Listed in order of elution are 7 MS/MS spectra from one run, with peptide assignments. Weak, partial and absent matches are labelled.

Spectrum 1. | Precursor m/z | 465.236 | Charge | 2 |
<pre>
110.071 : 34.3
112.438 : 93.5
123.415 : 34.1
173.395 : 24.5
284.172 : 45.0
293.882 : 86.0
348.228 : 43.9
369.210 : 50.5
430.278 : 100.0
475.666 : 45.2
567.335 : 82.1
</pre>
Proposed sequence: AGSM(ox)HAIAR - 90%
Neutral mass: 928.457 Da
Residues the ladder does not order: A1-M4, A6-R9
Ions assigned:
mz,ion
110.071,imm. H
284.172,y5(2+)
430.278,y4
567.335,y5

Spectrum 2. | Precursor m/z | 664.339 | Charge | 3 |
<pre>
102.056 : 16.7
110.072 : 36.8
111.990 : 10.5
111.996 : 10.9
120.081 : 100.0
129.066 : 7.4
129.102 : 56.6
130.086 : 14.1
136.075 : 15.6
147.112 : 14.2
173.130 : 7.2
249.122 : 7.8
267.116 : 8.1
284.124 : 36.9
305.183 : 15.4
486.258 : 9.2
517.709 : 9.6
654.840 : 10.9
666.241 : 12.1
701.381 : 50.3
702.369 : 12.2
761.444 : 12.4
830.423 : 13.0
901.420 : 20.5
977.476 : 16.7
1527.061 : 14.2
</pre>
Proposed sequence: LKEDGTQEIFEPADISAK - 90%
Neutral mass: 1989.995 Da
Residues the ladder does not order: L1-D4, G5-E8, P12-I15, S16-A17
Ions assigned:
mz,ion
102.056,imm. E
120.081,imm. F
129.102,y1-18
130.086,y1-17
147.112,y1
284.124,int(PAD)
305.183,y3
486.258,b4
701.381,y7
830.423,y8
901.420,b8
977.476,y9

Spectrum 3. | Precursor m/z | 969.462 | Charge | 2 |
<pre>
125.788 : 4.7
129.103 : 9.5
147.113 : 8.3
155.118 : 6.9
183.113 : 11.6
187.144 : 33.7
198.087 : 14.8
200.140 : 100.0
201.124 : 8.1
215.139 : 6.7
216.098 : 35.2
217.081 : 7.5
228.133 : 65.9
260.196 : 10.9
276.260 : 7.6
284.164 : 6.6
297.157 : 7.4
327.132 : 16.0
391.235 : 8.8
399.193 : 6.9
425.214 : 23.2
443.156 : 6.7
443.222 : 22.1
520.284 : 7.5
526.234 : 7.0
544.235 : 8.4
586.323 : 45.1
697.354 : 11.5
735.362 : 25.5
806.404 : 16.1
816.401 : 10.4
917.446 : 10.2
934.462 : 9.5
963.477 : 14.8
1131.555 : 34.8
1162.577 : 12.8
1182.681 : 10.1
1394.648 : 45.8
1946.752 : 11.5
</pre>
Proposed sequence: TISENDFPAFTEPNDIK - 90%
Neutral mass: 1936.909 Da
Residues the ladder does not order: T1-I2, S3-F7, P8-A9, T11-E12, P13-D15
Ions assigned:
mz,ion
129.103,y1-18
147.113,y1
187.144,a2
215.139,b2
260.196,y2
284.164,b3-18
327.132,int(PND)
586.323,y5
697.354,y6-18
816.401,y7
963.477,y8
1131.555,y10

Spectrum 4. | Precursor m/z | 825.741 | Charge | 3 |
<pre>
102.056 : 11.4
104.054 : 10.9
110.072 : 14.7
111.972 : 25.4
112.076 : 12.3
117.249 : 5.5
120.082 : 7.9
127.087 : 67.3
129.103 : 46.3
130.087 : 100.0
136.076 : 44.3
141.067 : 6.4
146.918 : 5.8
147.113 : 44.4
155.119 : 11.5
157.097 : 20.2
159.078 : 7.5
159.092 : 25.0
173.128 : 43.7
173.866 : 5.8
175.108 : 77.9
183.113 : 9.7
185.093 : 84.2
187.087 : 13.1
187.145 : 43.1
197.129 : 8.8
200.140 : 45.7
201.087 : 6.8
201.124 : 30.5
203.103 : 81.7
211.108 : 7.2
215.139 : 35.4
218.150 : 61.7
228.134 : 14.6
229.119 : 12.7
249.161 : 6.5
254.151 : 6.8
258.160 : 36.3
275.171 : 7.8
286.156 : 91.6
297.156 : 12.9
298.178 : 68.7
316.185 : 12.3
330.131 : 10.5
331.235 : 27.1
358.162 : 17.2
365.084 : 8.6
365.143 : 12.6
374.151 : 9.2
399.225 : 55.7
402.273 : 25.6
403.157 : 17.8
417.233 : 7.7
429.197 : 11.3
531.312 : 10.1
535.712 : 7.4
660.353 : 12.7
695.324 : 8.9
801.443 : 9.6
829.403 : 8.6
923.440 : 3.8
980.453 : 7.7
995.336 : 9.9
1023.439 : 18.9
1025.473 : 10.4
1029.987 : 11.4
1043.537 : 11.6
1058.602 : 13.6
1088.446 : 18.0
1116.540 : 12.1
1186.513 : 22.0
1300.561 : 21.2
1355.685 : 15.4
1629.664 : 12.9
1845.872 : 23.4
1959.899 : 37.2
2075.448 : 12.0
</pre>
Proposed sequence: TTLTVNGMAC(cam)AHC(cam)VSIVEEALAK - 99%
Neutral mass: 2474.201 Da
Residues the ladder does not order: G7-M8, A9-A11, H12-C13, V14-V17
Ions assigned:
mz,ion
102.056,imm. E
104.054,imm. M
110.072,imm. H
129.103,y1-18
130.087,y1-17
147.113,y1
175.108,a2
185.093,b2-18
187.145,int(TL-28)
197.129,int(TL-18)
200.140,y2-18
201.087,int(EA)
201.124,y2-17
203.103,b2
211.108,int(VE-18)
215.139,int(TL)
218.150,y2
229.119,int(VE)
298.178,b3-18
316.185,b3
330.131,int(EEA)
331.235,y3
358.162,int(VEE)
374.151,int(NGMA)
399.225,b4-18
402.273,y4
417.233,b4
429.197,int(VEEA)
531.312,y5
660.353,y6
829.403,y15(2+)
923.440,y17(2+)
980.453,y18(2+)
1029.987,y19(2+)
1058.602,y10
1355.685,y12
1845.872,y17
1959.899,y18

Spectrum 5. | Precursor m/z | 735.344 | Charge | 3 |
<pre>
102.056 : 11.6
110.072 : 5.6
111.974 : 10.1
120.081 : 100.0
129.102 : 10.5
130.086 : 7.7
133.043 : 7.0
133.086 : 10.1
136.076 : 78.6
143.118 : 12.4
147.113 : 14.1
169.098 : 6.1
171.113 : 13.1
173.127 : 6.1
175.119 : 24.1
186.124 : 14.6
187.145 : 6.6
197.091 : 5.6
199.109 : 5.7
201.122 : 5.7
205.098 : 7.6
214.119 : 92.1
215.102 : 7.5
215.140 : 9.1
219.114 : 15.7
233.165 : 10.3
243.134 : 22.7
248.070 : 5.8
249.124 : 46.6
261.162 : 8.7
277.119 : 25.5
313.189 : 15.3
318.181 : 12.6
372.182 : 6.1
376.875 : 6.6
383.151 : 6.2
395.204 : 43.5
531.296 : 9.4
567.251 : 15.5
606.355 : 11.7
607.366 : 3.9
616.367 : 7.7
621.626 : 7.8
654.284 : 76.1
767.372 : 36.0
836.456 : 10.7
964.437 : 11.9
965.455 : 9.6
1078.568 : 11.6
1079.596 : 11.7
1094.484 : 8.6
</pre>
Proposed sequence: VNVFAVVASC(cam)ENM(ox)ISGDGYR - 90%
Neutral mass: 2203.010 Da
Residues the ladder does not order: V1-N2, F4-A5, V6-M13, G16-D17, G18-Y19
Ions assigned:
mz,ion
102.056,imm. E
120.081,imm. F
133.043,imm. C(cam)
136.076,imm. Y
143.118,int(AV-28)
171.113,int(AV)
173.127,int(IS-28)
175.119,y1
186.124,a2
197.091,b2-17
201.122,int(IS)
214.119,b2
219.114,int(FA)
248.070,int(SC(cam))
313.189,b3
318.181,int(VFA)
395.204,y3
531.296,b5
567.251,y5
654.284,y6
767.372,y7

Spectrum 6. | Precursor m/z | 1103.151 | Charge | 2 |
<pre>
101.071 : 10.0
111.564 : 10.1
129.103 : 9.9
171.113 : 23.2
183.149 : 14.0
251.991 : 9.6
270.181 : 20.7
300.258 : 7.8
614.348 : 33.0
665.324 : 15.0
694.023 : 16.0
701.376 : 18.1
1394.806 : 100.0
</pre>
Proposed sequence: AVVVGQSGIPGLLISLSPELGAK - 60% or other - 40%
Neutral mass: 2204.287 Da
Ions assigned:
mz,ion
101.071,imm. Q
129.103,y1-18
171.113,b2
270.181,b3
614.348,y6
701.376,y7
1394.806,y14

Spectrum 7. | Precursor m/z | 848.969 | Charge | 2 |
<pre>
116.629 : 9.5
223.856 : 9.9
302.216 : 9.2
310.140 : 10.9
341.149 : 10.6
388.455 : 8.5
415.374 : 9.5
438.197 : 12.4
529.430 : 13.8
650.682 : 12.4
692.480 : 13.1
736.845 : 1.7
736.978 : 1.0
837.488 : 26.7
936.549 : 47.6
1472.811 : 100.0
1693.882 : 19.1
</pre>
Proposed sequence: (pyro)-QIPPDQVVTYILTAR - 60% or other - 40%
Neutral mass: 1695.923 Da
Ions assigned:
mz,ion
310.140,int(PPD)
438.197,int(PPDQ)
837.488,y7
936.549,y8
1472.811,y13

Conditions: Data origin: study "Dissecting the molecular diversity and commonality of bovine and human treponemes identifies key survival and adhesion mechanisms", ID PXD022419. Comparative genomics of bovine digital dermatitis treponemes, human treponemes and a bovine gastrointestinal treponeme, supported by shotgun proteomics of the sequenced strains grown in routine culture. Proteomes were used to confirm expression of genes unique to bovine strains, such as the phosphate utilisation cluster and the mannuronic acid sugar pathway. Sample conditions: organism: Treponema pedis; material: cell pellet. Proteolysis: trypsin. MS/MS acquired on Q Exactive.